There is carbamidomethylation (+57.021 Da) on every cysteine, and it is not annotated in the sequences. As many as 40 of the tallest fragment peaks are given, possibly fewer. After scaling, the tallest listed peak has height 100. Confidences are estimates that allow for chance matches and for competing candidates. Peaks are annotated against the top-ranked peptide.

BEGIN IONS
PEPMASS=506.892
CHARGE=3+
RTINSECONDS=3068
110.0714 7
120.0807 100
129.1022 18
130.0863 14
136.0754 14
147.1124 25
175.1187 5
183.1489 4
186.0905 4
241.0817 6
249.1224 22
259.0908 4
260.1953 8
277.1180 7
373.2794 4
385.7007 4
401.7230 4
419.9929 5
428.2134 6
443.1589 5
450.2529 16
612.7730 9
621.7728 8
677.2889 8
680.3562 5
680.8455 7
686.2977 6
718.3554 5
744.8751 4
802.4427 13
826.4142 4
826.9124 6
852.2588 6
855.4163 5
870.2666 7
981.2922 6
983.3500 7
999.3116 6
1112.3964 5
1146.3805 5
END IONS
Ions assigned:
| m/z | ion |
|---|---|
| 110.0714 | immonium H |
| 120.0807 | immonium F |
| 129.1022 | y(1)-H2O |
| 130.0863 | y(1)-NH3 |
| 147.1124 | y(1) |
| 241.0817 | internal-EE-H2O |
| 249.1224 | a(2) |
| 259.0908 | internal-EE |
| 260.1953 | y(2) |
| 277.1180 | b(2) |
| 373.2794 | y(3) |
| 428.2134 | y(7)(2+) |
| 612.7730 | y(10)-H2O(2+) |
| 621.7728 | y(10)(2+) |
| 677.2889 | y(11)-H2O(2+) |
| 686.2977 | y(11)(2+) |
| 718.3554 | y(6) |
| 855.4163 | y(7) |
| 1146.3805 | b(9) |
Sequence: FEEEEHDDDIIK (very strong, 99%)
Modified residues: none
Chemical formula: C65H95N15O27
Monoisotopic mass: 1517.6522 Da
Explained intensity: 66%
Backbone bonds with an ion: 7 of 11
Protein's organism: Bacillus atrophaeus
Neutral mass: 1517.654 Da

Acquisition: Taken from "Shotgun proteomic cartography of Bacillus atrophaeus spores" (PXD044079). The sample comes from Bacillus atrophaeus ATCC 9372. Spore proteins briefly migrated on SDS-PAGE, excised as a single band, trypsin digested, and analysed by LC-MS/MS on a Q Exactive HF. Recorded for this sample: strain: ATCC 9372; material: spores; extract: SDS-PAGE single band, trypsin digest. Protein cleavage by trypsin. Data were collected on Q Exactive HF.